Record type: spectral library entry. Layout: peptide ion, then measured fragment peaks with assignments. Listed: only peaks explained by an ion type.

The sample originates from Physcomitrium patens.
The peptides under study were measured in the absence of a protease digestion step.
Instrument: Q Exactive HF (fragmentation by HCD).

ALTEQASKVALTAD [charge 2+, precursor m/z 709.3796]
134.045,17 "y1";
145.097,27 "int(TA-CO)";
157.134,66 "a2";
171.113,14 "int(VA)";
173.092,100 "int(TA)";
185.129,73 "b2";
197.129,19 "int(LT-H2O)";
203.103,14 "int(TE-CO)";
205.082,76 "y2";
215.139,22 "int(LT)";
231.098,37 "int(TE)";
268.166,44 "b3-H2O";
286.177,48 "b3";
306.130,67 "y3";
359.157,32 "int(TEQ)";
397.209,35 "b4-H2O";
415.223,25 "b4";
419.214,14 "y4";
430.195,19 "int(TEQA)";
464.760,24 "b9++";
500.278,34 "b10++";
525.267,13 "b5-H2O";
543.278,23 "b5";
596.305,14 "b6-H2O";
598.339,35 "b12-H2O++";
607.344,21 "b12++";
614.317,30 "b6";
701.351,17 "b7";
804.448,44 "y8";
829.444,21 "b8";
875.482,54 "y9";
910.499,23 "b9-H2O";
928.511,73 "b9";
981.538,15 "b10-H2O";
985.530,16 "y10-H2O";
986.518,29 "y10-NH3";
999.548,98 "b10";
1003.543,43 "y10";
1112.632,77 "b11";
1132.585,26 "y11";
1213.676,14 "b12";
1233.633,32 "y12"
How sure: 99%

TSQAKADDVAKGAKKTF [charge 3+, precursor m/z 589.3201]
161.092,18 "a2";
166.086,20 "y1";
189.087,20 "b2";
200.139,18 "int(AK)";
249.123,11 "y2-H2O";
267.134,42 "y2";
299.135,10 "b3-H2O";
317.146,12 "b3";
326.195,12 "y6++";
385.256,15 "int(KGAK)";
388.183,19 "b4";
390.243,34 "y7++";
395.229,15 "y3";
409.188,7 "b8++";
425.761,24 "y8++";
466.291,6 "y9-H2O++";
475.295,48 "y9++";
526.627,24 "y15+++";
532.809,22 "y10++";
555.637,40 "y16+++";
583.317,100 "parent-H2O+++";
587.312,7 "b6";
594.362,7 "y5";
622.318,6 "b13++";
625.841,37 "y12++";
633.371,7 "y6-H2O";
651.383,71 "y6";
686.365,22 "b14++";
689.888,45 "y13++";
702.342,16 "b7";
716.400,7 "y14-H2O++";
725.407,67 "y14++";
750.412,53 "b15++";
779.477,27 "y7";
780.427,10 "y15-H2O++";
780.926,28 "y15-NH3++";
789.436,33 "y15++";
800.935,7 "b16++";
801.436,9 "b16++ isotope";
817.369,61 "b8";
832.950,7 "y16++";
850.514,18 "y8";
916.438,23 "b9";
987.473,33 "b10"
How sure: 99%

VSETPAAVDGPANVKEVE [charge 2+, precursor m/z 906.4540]
169.097,10 "b2-H2O";
187.108,13 "b2";
226.119,16 "int(GPA)";
240.134,11 "int(PAA)";
298.140,25 "b3-H2O";
316.150,9 "b3";
318.130,14 "int(SET)";
339.203,14 "int(PAAV)";
357.214,7 "int(VKE)";
399.188,16 "b4-H2O";
417.198,24 "b4";
454.230,12 "int(PAAVD)";
504.267,22 "y4";
603.335,7 "y5";
638.317,14 "b7-H2O";
656.328,15 "b7";
698.361,35 "y14++";
717.381,11 "y6";
737.382,12 "b8-H2O";
748.883,17 "y15++";
755.396,12 "b8";
885.470,11 "y8";
897.450,10 "parent-H2O++";
942.491,42 "y9";
1057.517,48 "y10";
1156.587,30 "y11";
1210.603,8 "y12-NH3";
1227.622,23 "y12";
1298.658,12 "y13";
1395.713,100 "y14";
1496.757,9 "y15"
How sure: 99%